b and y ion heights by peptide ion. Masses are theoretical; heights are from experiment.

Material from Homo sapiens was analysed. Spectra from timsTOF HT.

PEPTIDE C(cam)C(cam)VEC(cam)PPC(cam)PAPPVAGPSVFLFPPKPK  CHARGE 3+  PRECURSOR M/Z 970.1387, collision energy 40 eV
321.069: 50 = b2
420.137: 22 = b3
549.180: 47 = b4
566.366: 21 = y5
628.874: 31 = y11++
657.384: 31 = y12++
692.903: 24 = y13++
709.210: 63 = b5
713.434: 28 = y6
806.263: 26 = b6
826.519: 22 = y7
839.490: 79 = y16++
875.009: 42 = y17++
903.316: 25 = b7
923.535: 41 = y18++
973.587: 16 = y8
1003.550: 24 = y19++
1063.346: 24 = b8
1100.603: 100 = y21++
1180.618: 22 = y22++
1231.436: 30 = b10
1245.140: 28 = y23++
1294.674: 38 = y24++
1313.762: 28 = y12
1374.689: 22 = y25++
1384.799: 28 = y13
1580.920: 26 = y15

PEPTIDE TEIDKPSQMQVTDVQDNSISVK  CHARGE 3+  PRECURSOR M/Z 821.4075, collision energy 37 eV
231.098: 25 = b2
333.213: 52 = y3
344.182: 89 = b3
446.297: 53 = y4
450.227: 89 = b8++
495.267: 64 = y9++
515.747: 42 = b9++
533.329: 27 = y5
579.777: 41 = b10++
587.304: 32 = b5
603.304: 42 = y11++
629.311: 80 = b11++
647.372: 46 = y6
679.835: 66 = b12++
684.356: 41 = b6
716.868: 44 = y13++
737.348: 40 = b13++
762.399: 38 = y7
771.388: 23 = b7
890.458: 23 = y8
899.447: 38 = b8
989.526: 30 = y9
1030.487: 100 = b9
1060.020: 34 = y19++
1104.553: 20 = y10
1116.562: 48 = y20++
1158.546: 54 = b10
1205.601: 50 = y11
1257.614: 49 = b11
1304.669: 18 = y12
1473.689: 18 = b13

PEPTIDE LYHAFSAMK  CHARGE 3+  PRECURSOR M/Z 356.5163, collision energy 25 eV
243.129: 22 = b4++
278.153: 57 = y2
349.190: 48 = y3
360.179: 13 = b6++
396.197: 18 = y7++
414.214: 100 = b3
436.222: 32 = y4
485.251: 27 = b4
583.291: 69 = y5
632.319: 25 = b5
654.328: 83 = y6
719.351: 17 = b6
791.387: 21 = y7

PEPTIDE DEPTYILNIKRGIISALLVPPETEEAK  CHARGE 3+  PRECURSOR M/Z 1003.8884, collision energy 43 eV
443.177: 23 = b4
577.283: 34 = y5
719.325: 52 = b6
892.999: 59 = b16++
900.431: 59 = y8
949.541: 100 = b17++
999.499: 42 = y9
1006.083: 39 = b18++
1055.617: 100 = b19++
1089.628: 74 = y20++
1112.583: 32 = y10

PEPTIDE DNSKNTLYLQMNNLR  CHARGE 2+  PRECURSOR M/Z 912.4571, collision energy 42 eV
402.246: 45 = y3
516.289: 40 = y4
647.329: 42 = y5
775.388: 40 = y6
888.472: 68 = y7
936.442: 14 = b8
1051.535: 100 = y8
1164.619: 76 = y9
1308.625: 30 = b11
1422.668: 18 = b12

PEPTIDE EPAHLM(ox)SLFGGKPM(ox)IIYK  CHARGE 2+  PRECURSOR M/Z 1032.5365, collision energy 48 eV
310.176: 77 = y2
423.260: 63 = y3
435.199: 99 = b4
536.344: 40 = y4
548.283: 39 = b5
683.380: 92 = y5
695.318: 46 = b6
780.432: 57 = y6
895.434: 44 = b8
1022.570: 100 = y9
1156.546: 36 = b11
1169.639: 29 = y10
1284.641: 30 = b12
1629.874: 41 = y14

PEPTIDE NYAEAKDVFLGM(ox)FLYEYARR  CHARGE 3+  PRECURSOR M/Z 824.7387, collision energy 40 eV
278.114: 72 = b2
349.151: 28 = b3
429.217: 76 = y6++
478.193: 54 = b4
549.230: 97 = b5
565.320: 62 = y4
604.801: 20 = b11++
661.322: 71 = y10++
677.325: 45 = b6
717.864: 31 = y11++
751.853: 57 = b13++
791.398: 44 = y12++
792.352: 22 = b7
840.932: 24 = y13++
857.426: 66 = y6
889.927: 38 = b15++
891.421: 41 = b8
898.445: 97 = y14++
962.493: 57 = y15++
998.011: 33 = y16++
1062.533: 57 = y17++
1098.051: 100 = y18++
1151.573: 35 = b10

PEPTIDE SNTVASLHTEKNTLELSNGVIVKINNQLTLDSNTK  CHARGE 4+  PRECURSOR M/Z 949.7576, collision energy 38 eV
303.130: 27 = b3
402.198: 39 = b4
446.243: 51 = y8++
473.235: 30 = b5
641.823: 60 = b12++
748.889: 78 = b14++
778.394: 27 = y7
794.439: 70 = y14++
810.410: 57 = b8
813.410: 31 = b15++
869.952: 41 = b16++
891.478: 37 = y8
900.515: 34 = y16++
911.458: 38 = b9
913.468: 68 = b17++
929.026: 57 = y17++
986.047: 48 = y18++
999.000: 100 = b19++
1029.563: 41 = y19++
1086.105: 64 = y20++
1133.580: 39 = y10
1150.626: 63 = y21++
1154.611: 53 = b22++
1168.596: 42 = b11
1587.870: 24 = y14

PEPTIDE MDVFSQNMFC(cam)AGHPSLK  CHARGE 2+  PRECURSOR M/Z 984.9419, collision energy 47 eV
346.143: 100 = b3
444.282: 56 = y4
493.212: 49 = b4
580.244: 26 = b5
581.341: 38 = y5
709.399: 31 = y7
869.430: 28 = y8
1476.672: 21 = y13

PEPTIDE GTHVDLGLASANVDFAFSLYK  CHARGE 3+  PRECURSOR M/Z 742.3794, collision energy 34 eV
296.135: 40 = b3
310.176: 20 = y2
395.204: 32 = b4
397.214: 33 = b8++
423.260: 38 = y3
432.732: 39 = b9++
476.248: 40 = b10++
510.231: 31 = b5
510.292: 42 = y4
511.767: 10 = b11++
545.284: 12 = y9++
568.788: 20 = b12++
602.306: 19 = y10++
618.323: 12 = b13++
623.315: 15 = b6
657.361: 56 = y5
675.836: 17 = b14++
680.336: 46 = b7
681.340: 33 = y12++
728.398: 38 = y6
749.370: 12 = b15++
784.889: 20 = b16++
793.420: 89 = b8
864.457: 14 = b9
875.466: 39 = y7
951.489: 24 = b10
958.481: 25 = b19++
990.493: 100 = y8
1022.527: 11 = b11
1089.562: 25 = y9
1136.569: 12 = b12
1203.604: 14 = y10
1235.638: 12 = b13
1274.642: 14 = y11
1361.674: 11 = y12

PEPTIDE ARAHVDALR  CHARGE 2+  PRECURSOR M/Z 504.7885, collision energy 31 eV
228.146: 25 = b2
288.203: 19 = y2
299.183: 14 = b3
359.240: 65 = y3
436.242: 49 = b4
474.267: 31 = y4
535.310: 24 = b5
573.336: 42 = y5
650.337: 100 = b6
710.394: 40 = y6
721.374: 30 = b7
781.432: 48 = y7
834.458: 20 = b8

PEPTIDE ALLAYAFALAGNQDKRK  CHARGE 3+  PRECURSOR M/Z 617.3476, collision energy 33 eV
515.294: 88 = y9++
550.812: 32 = y10++
624.346: 68 = y11++
659.865: 68 = y12++
741.397: 61 = y13++
776.915: 48 = y14++
788.437: 100 = y6
833.457: 69 = y15++
845.459: 63 = y7
889.999: 35 = y16++
916.496: 87 = y8
1029.580: 55 = y9
1247.686: 36 = y11